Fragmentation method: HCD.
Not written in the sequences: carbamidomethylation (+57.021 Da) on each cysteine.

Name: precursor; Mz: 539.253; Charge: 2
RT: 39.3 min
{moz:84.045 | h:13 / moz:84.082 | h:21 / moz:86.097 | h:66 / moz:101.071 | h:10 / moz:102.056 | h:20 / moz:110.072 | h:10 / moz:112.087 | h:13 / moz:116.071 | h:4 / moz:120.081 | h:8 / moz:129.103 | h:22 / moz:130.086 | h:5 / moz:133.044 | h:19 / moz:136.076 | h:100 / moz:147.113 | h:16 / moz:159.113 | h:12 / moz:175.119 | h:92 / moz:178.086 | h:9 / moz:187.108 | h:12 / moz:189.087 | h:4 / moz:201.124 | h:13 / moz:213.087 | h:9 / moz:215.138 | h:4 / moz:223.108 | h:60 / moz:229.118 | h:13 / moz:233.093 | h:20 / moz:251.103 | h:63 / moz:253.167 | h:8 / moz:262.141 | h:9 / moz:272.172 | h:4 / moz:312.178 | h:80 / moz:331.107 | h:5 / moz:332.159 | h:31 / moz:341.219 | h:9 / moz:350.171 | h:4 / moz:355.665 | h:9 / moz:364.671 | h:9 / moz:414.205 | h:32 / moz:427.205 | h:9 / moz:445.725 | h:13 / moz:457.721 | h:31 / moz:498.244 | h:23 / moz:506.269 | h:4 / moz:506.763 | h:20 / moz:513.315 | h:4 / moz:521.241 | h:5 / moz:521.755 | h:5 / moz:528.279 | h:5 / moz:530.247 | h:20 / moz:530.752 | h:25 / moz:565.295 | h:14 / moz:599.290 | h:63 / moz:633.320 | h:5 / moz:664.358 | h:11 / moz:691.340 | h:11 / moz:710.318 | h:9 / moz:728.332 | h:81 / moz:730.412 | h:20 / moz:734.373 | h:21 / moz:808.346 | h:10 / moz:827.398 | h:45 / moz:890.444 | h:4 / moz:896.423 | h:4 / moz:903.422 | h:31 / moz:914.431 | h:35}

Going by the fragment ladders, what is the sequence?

Precursor: m/z 539.253; charge: 2+; neutral mass: 1076.491 Da.

y series read C-terminus first; origin at water plus a proton (19.018):
y1 175.119: +156.101 = R
y2 312.178: +137.059 = H
y3 427.205: +115.027 = D
y4 498.244: +71.039 = A
y5 599.290: +101.046 = T
y6 728.332: +129.042 = a gap consistent with E
y7 827.398: +99.066 = V
y8 914.431: +87.033 = S
From the final y ion to the full peptide (MH+): 163.07 = Y

Beginning at a proton (1.007), read the b ions from the N-terminus:
b2 251.103: +250.096 = a gap that may be S + Y (this step gives no order)
b3 350.171: +99.068 = V

The steps fix YSV{129.042}TADHR, where a mass stands for residues that they leave open.

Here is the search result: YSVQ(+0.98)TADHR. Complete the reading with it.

Q(+0.98) accounts for the 129.042 gap (calc. 129.043).
Total: 1076.489 Da calculated, 1076.491 Da from the precursor.

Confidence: 99%
Assigned peaks: 110.07 [Imm-H], 112.09 [Imm-R-NH3], 136.08 [Imm-Y], 159.11 [internal SV-CO], 175.12 [y1], 187.11 [internal SV], 201.12 [internal VQ(+0.98)-CO], 223.11 [a2], 229.12 [internal VQ(+0.98)], 233.09 [b2-H2O], 251.10 [b2], 312.18 [y2], 332.16 [b3-H2O], 350.17 [b3], 355.67 [y6-H2O++], 364.67 [y6++], 414.21 [y7++], 427.21 [y3], 457.72 [y8++], 498.24 [y4], 530.25 [precursor-H2O++], 530.75 [precursor-H2O++ isotope], 599.29 [y5], 710.32 [y6-H2O], 728.33 [y6], 827.40 [y7], 896.42 [y8-H2O], 914.43 [y8]